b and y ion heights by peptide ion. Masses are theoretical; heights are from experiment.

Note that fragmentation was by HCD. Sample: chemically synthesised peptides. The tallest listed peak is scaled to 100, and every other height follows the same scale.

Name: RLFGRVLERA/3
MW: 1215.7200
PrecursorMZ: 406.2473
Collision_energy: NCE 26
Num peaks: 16
244.645 8 y4^2
246.156 33 y2
270.192 17 b2
294.179 4 y5^2
315.695 86 b5^2
365.230 10 b6^2
372.230 5 y6^2
375.199 55 y3
400.741 11 y7^2
417.261 31 b3
421.772 27 b7^2
474.282 70 b4
486.293 87 b8^2
488.283 100 y4
530.817 84 y9^2
587.351 80 y5

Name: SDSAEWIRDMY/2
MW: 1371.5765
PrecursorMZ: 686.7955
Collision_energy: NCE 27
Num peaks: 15
182.081 53 y1
203.066 28 b2
290.098 18 b3
313.122 26 y2
361.135 9 b4
490.178 13 b5
530.738 8 b9^2
584.250 45 y4
676.257 15 b6
697.334 48 y5
883.413 100 y6
945.442 8 b8
1012.456 59 y7
1083.493 23 y8
1170.525 29 y9

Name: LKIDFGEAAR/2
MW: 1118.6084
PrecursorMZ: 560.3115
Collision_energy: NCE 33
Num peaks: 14
175.119 12 y1
242.186 34 b2
246.156 4 y2
317.193 8 y3
355.270 16 b3
446.236 2 y4
470.297 4 b4
503.257 19 y5
503.769 39 y9^2
617.366 3 b5
650.326 43 y6
765.353 62 y7
878.437 100 y8
1006.532 3 y9

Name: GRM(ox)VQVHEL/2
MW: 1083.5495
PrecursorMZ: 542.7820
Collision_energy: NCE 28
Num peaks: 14
214.130 1 b2
261.145 4 y2
294.650 2 b5^2
344.184 2 b6^2
398.203 27 y3
412.713 85 b7^2
460.234 2 b4
477.235 100 b8^2
497.272 9 y4
588.292 13 b5
625.330 2 y5
687.361 51 b6
724.399 1 y6
824.420 16 b7

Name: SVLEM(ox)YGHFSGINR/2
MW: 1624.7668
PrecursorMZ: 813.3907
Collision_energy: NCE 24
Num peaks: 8
546.299 40 y5
599.277 20 y10^2
663.798 40 y11^2
693.368 40 y6
720.340 100 y12^2
830.427 40 y7
887.448 60 y8
1050.512 40 y9